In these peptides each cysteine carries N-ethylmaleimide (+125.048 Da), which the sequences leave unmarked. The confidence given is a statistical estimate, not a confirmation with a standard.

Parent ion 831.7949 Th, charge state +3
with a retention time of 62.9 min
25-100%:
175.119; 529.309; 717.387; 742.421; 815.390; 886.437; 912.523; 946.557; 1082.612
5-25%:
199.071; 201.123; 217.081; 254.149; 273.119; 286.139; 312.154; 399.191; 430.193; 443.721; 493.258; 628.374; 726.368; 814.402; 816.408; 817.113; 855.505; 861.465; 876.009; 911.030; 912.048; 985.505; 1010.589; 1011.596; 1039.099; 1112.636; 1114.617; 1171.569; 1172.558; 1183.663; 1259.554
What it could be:
- ESLSGQAATRPLVATVGLNVPASVR (confidence 99%)
Elemental formula: C107H185N33O35
Theoretical neutral mass: 2492.3711 Da
Precursor mass error: -3.3 ppm
Explained intensity: 58%
Backbone bonds with an ion: 15 of 24
Source protein: Cytochrome b-c1 complex subunit Rieske, mitochondrial (Uqcrfs1, P20788)
Protein positions: 53-77
Neutral mass: 2492.363 Da
Peak labels:
175.119	y1
199.071	b2-18
201.123	SL internal
217.081	b2
273.119	SGQ internal
312.154	b3-18
399.191	b4-18
529.309	y5
628.374	y6
742.421	y7
855.505	y8
911.030	y18(2+)
912.523	y9
946.557	y19(2+)
1010.589	y20(2+)
1011.596	y10
1039.099	y21(2+)
1082.612	y22(2+)
1112.636	y11
1183.663	y12

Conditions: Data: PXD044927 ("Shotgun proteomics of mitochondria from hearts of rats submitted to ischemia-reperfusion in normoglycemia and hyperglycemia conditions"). Taxon: Rattus norvegicus. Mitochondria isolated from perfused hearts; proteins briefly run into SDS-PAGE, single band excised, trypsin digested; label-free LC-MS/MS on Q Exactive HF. Sample conditions: material: cardiac mitochondria; treatment: ex vivo ischemia-reperfusion; medium: hyperglycemic Krebs-Henseleit buffer. Protease for the digest: trypsin. Acquisition instrument: Q Exactive HF.